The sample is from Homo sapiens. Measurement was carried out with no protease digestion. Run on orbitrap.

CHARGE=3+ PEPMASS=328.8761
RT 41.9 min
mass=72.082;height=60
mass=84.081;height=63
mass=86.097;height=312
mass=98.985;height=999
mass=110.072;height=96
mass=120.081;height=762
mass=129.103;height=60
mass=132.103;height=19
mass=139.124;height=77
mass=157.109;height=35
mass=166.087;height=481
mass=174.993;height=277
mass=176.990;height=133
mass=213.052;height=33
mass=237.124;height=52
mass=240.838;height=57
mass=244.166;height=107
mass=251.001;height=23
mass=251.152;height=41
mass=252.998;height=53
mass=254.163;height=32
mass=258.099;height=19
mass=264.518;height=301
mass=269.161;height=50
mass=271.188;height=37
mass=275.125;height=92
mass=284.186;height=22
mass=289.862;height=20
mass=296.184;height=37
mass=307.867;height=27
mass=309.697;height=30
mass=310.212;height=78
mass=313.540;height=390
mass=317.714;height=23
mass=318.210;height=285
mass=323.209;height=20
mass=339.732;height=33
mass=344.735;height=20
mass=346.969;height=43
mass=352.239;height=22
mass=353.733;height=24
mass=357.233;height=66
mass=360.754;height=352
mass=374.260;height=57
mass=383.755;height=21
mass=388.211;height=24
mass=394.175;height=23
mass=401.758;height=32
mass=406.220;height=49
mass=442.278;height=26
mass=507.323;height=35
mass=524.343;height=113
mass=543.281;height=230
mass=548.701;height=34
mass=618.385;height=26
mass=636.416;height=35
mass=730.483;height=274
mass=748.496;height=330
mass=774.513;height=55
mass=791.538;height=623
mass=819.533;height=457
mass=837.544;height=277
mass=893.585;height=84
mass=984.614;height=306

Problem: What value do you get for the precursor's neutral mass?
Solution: 983.606 Da, where the mass equals 3 times (m/z − 1.00728).

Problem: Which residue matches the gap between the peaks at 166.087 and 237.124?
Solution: The spacing comes out at 71.037. That corresponds to alanine (A), residue mass 71.037.

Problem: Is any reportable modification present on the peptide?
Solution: Nope.

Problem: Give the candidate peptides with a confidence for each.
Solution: RRPPKLAF
Conf.: 99%

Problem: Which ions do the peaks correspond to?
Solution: imm(K-NH3) = 84.081, imm(L/I) = 86.097, imm(F) = 120.081, b2++ = 157.109, y1+ = 166.087, y2+ = 237.124, b4++ = 254.163, b2-NH3+ = 296.184, b5-NH3++ = 309.697, b5++ = 318.210, internal PPK = 323.209, b7-NH3++ = 401.758, b4+ = 507.323, b5-NH3+ = 618.385, b6-H2O+ = 730.483, b6+ = 748.496, a7+ = 791.538, b7+ = 819.533, precursor+ = 984.614

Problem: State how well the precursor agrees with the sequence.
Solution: Theory gives m/z 328.8749; the error is then +3.7 ppm.

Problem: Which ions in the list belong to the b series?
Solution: b2, b4, b5, b6 and b7.

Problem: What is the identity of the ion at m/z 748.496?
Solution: It is b6+ at m/z 748.496: the first 6 residues (RRPPKL), charge 1+.

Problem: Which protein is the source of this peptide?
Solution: Ubiquitin carboxyl-terminal hydrolase CYLD (CYLD, Q9NQC7), residues 314 to 321.